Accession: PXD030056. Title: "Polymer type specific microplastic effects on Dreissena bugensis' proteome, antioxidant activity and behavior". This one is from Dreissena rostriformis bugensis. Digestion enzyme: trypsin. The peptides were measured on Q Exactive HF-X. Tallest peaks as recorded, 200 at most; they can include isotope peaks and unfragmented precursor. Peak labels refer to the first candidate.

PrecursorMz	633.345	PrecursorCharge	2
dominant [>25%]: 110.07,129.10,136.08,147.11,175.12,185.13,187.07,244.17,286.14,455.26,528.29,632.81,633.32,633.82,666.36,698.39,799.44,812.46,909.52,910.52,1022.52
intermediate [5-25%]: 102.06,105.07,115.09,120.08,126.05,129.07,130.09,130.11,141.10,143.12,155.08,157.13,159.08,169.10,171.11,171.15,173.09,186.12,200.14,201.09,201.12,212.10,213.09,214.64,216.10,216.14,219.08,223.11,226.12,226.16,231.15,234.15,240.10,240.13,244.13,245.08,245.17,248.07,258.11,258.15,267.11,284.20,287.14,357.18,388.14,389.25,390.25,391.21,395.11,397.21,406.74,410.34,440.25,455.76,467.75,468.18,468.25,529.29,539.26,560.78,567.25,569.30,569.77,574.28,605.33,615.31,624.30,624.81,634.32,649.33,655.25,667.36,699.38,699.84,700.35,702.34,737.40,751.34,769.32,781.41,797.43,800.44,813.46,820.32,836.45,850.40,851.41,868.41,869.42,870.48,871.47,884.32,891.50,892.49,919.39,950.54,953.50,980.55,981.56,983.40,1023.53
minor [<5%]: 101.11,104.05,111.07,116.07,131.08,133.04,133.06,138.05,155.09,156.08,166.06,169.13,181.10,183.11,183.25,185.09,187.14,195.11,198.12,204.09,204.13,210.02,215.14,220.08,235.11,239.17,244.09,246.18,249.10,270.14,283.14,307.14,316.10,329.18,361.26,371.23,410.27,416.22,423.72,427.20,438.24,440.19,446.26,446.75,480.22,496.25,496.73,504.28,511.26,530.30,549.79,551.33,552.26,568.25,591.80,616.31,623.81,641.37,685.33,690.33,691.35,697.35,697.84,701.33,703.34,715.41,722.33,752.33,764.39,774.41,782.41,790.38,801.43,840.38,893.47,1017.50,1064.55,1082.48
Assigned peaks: 147.11 is y1; 244.17 is y2; 715.41 is y6; 812.46 is y7; 406.74 is y7++; 909.52 is y8; 455.26 is y8++; 980.55 is y9; 187.07 is b2; 286.14 is b3; 357.18 is b4; 1022.52 is b10; 129.10 is y1-H2O; 130.09 is y1-NH3; 226.16 is y2-H2O; 698.39 is y6-NH3; 446.26 is y8-H2O++; 159.08 is a2; 258.15 is a3; 397.21 is internal EVAP; 551.33 is internal PPTVR; 569.30 is internal PTVRD; 666.36 is internal PPTVRD; 101.11 is imm K; 102.06 is imm E; 130.11 is y1-H2O isotope; 245.17 is y2 isotope; 287.14 is b3 isotope; 455.76 is y8++ isotope; 667.36 is internal PPTVRD isotope; 910.52 is y8 isotope; 981.56 is y9 isotope; 1023.53 is b10 isotope
Best match: GEVAPPTVRDPK
Certainty: 99%
Molecular formula: C55H92N16O18 | Monoisotopic mass: 1264.6776 Da | Bond coverage: 7 of 11 | Measured neutral mass: 1264.675 Da | Order taken from the database: G1-E2, T7-D10